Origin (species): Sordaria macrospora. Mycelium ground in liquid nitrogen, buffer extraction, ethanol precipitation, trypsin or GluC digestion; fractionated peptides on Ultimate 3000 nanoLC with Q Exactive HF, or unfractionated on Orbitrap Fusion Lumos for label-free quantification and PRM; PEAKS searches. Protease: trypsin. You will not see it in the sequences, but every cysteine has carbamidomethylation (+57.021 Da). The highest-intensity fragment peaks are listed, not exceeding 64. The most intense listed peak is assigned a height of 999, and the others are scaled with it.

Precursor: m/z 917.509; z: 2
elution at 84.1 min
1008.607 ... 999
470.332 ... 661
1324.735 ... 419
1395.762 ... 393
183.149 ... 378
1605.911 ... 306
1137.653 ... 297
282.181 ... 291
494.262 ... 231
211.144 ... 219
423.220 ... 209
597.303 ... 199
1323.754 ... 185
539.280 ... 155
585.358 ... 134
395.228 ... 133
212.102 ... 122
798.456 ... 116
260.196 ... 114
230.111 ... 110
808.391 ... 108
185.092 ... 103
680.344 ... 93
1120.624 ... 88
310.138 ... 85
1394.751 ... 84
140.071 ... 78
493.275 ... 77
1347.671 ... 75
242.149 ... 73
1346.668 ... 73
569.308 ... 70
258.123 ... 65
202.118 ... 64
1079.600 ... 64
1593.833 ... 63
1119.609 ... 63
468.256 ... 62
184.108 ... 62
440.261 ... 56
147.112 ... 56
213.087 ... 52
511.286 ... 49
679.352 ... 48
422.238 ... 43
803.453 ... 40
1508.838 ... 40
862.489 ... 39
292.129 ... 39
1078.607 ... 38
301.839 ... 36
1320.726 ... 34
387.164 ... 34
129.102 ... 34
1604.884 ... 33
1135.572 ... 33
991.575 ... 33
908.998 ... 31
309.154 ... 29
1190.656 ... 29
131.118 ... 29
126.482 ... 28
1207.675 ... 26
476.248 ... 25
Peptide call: QTPIAWEPINVDPILK (high)
Modifications: none | Formula: C86H136N20O24 | Explained intensity: 71% | Cleavages seen: 10 of 15 | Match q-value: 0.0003 | Protein's organism: Sordaria macrospora | Observed mass: 1833.003 Da | Cleavage: one end was not made by the enzyme
Fragment assignments:
1008.607 ... 999 = y9
470.332 ... 661 = y4
1324.735 ... 419 = n/a
1395.762 ... 393 = n/a
183.149 ... 378 = PI-CO internal
1605.911 ... 306 = n/a
1137.653 ... 297 = y10
282.181 ... 291 = PIA internal
494.262 ... 231 = b5-NH3
211.144 ... 219 = PI internal
423.220 ... 209 = b4-NH3
597.303 ... 199 = PIAWE internal
1323.754 ... 185 = y11
539.280 ... 155 = PINVD internal
585.358 ... 134 = y5
395.228 ... 133 = n/a
212.102 ... 122 = b2-H2O
798.456 ... 116 = y7
260.196 ... 114 = y2
230.111 ... 110 = b2
808.391 ... 108 = b7-H2O
185.092 ... 103 = n/a
680.344 ... 93 = b6-NH3
1120.624 ... 88 = y10-NH3
310.138 ... 85 = b3-NH3
1394.751 ... 84 = y12
140.071 ... 78 = n/a
493.275 ... 77 = b5-H2O
1347.671 ... 75 = b12-NH3
242.149 ... 73 = n/a
1346.668 ... 73 = b12-H2O
569.308 ... 70 = n/a
258.123 ... 65 = AW internal
202.118 ... 64 = a2
1079.600 ... 64 = n/a
1593.833 ... 63 = n/a
1119.609 ... 63 = n/a
468.256 ... 62 = PIAW internal
184.108 ... 62 = n/a
440.261 ... 56 = n/a
147.112 ... 56 = y1
213.087 ... 52 = b2-NH3
511.286 ... 49 = b5
679.352 ... 48 = b6-H2O
422.238 ... 43 = b4-H2O
803.453 ... 40 = n/a
1508.838 ... 40 = n/a
862.489 ... 39 = n/a
292.129 ... 39 = n/a
1078.607 ... 38 = n/a
301.839 ... 36 = n/a
1320.726 ... 34 = n/a
387.164 ... 34 = AWE internal
129.102 ... 34 = y1-H2O
1604.884 ... 33 = y14
1135.572 ... 33 = n/a
991.575 ... 33 = y9-NH3
908.998 ... 31 = parent-NH3++
309.154 ... 29 = b3-H2O
1190.656 ... 29 = n/a
131.118 ... 29 = n/a
126.482 ... 28 = n/a
1207.675 ... 26 = n/a
476.248 ... 25 = n/a